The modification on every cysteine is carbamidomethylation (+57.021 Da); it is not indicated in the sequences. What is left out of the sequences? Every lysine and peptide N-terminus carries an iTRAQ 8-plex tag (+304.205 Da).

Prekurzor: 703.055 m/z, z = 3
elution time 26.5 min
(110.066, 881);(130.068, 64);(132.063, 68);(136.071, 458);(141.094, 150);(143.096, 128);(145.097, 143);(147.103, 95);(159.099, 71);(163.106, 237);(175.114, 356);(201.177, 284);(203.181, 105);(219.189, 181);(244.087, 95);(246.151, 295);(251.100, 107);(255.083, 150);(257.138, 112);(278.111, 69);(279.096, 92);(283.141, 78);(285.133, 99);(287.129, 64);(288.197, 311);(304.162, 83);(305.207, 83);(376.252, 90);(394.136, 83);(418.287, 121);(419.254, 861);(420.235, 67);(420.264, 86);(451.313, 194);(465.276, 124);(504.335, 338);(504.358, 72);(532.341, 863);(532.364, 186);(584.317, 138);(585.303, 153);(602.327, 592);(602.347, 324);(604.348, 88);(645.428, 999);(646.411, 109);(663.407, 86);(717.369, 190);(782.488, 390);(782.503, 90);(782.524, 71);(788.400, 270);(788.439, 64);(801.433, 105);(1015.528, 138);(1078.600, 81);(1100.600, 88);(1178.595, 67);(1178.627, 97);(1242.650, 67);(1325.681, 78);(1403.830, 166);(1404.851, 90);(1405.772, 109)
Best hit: NIIHFYNLAN[Deamidated]QAVER (near certain, 99%)
Intensity explained: 40%
Backbone bonds with an ion: 9 of 14
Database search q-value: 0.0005
From protein: V-type proton ATPase catalytic subunit A (Ahy_A04g021649, A0A445DLJ6)
Taxon: Arachis hypogaea
Neutral mass: 2106.143 Da
Order taken from the database: N7-L8, A9-N10, Q11-V13, E14-R15
Explained peaks:
304.162: y2
602.327: y5
788.400: y7
1015.528: y9
1178.595: y10
419.254: b1
532.341: b2
645.428: b3
782.488: b4
465.276: b5²⁺
584.317: y5-H2O
585.303: y5-NH3
504.335: a2

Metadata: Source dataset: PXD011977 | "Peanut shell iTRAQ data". The sample originates from Arachis hypogaea. Recorded for this sample: run type: fraction series; material: shell; extract: high-pH reversed-phase peptide fraction; itraq channels: mixed treatment conditions. Digestion enzyme: trypsin. Acquisition instrument: TripleTOF 5600.